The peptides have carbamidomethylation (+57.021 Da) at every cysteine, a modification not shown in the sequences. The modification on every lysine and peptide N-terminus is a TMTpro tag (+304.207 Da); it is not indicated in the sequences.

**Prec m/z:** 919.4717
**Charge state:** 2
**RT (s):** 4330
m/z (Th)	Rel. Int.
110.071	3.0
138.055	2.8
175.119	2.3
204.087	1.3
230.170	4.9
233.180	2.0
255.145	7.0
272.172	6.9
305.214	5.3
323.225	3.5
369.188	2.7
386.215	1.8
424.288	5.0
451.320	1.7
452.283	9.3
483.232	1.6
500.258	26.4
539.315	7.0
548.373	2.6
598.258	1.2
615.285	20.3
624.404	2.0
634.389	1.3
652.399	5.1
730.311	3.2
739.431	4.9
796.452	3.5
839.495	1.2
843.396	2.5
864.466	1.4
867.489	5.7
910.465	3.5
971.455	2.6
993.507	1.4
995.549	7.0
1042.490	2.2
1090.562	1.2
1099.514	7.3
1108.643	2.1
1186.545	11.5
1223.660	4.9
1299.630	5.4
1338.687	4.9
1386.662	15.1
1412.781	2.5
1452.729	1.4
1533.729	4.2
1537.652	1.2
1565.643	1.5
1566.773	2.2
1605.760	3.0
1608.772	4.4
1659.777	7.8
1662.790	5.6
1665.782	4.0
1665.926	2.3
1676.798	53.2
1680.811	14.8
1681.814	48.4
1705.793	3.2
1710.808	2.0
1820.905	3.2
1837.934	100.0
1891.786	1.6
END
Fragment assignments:
y1	175.119
y2	272.172
y3	386.215
y4	500.258
y5	615.285
y6	730.311
y7	843.396
y8	971.455
y9	1042.490
y10	1099.514
y11	1186.545
y12	1299.630
y13	1386.662
b1	452.283
b2	539.315
b3	652.399
b4	739.431
b5	796.452
b6	867.489
b7	995.549
b8	1108.643
b9	1223.660
b10	1338.687
b11	1452.729
b12	1566.773
y2-NH3	255.145
y3-NH3	369.188
y4-NH3	483.232
y5-NH3	598.258
b3-H2O	634.389
a1	424.288
a3	624.404
a6	839.495
parent-H2O^2+	910.465
parent	1837.934
whole tag	305.214
Leading candidate: FSLSGAQIDDNNPR
Confidence in the match: high, 99%
PTMs: only the fixed ones; Cleavages seen: 13 of 13; Residues whose order the peaks leave open: none

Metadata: The sample was prepared from Rattus norvegicus. Sample conditions: material: hippocampus; time: young adult (8 weeks old at start); tmt mix: ethanol gavage and water gavage rats; fraction: 3. The proteins had been digested by trypsin. Recorded on Q Exactive HF.